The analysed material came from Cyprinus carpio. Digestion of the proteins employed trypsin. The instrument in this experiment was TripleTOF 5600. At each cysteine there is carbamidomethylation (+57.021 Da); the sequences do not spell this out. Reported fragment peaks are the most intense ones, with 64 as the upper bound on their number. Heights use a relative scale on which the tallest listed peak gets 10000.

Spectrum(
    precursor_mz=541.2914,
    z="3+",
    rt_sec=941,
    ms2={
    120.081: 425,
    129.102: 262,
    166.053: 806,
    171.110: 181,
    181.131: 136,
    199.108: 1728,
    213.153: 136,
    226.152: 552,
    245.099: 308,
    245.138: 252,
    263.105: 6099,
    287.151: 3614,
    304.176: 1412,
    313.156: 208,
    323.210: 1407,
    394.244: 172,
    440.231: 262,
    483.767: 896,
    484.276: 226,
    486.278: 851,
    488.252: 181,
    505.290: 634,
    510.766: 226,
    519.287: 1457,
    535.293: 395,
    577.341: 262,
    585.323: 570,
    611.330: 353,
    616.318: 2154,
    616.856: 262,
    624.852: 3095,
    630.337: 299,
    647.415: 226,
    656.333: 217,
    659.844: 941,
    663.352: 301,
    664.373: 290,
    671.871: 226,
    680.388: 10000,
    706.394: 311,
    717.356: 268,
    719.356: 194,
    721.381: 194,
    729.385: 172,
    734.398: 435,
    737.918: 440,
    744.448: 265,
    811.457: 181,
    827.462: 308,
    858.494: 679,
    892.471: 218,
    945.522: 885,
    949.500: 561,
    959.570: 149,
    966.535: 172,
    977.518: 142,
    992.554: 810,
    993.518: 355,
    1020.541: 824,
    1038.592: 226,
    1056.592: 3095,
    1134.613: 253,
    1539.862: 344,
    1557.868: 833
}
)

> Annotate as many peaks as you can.
imm. F (120.081), y1 (166.053), y2-CH4SO (199.108), y2 (263.105), b2-NH3 (287.151), b2 (304.176), int PPK (323.210), int APPK (394.244), b9^2 (483.767), y4 (488.252), b10-NH3^2 (510.766), b10^2 (519.287), p-H2O^3 (535.293), y12^2 (611.330), b6 (616.318), y6 (656.333), y13^2 (659.844), b13-NH3^2 (671.871), b13^2 (680.388), y14-NH3^2 (729.385), y8-NH3 (892.471), b9-NH3 (949.500), b9 (966.535), b10-NH3 (1020.541), y11-CH4SO (1056.592), b11 (1134.613)

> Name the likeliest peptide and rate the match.
FRPTGGPPRAPPKPM(ox) (99%)

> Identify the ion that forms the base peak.
m/z 680.388 is b13^2: the first 13 residues (FRPTGGPPRAPPK), charge 2+.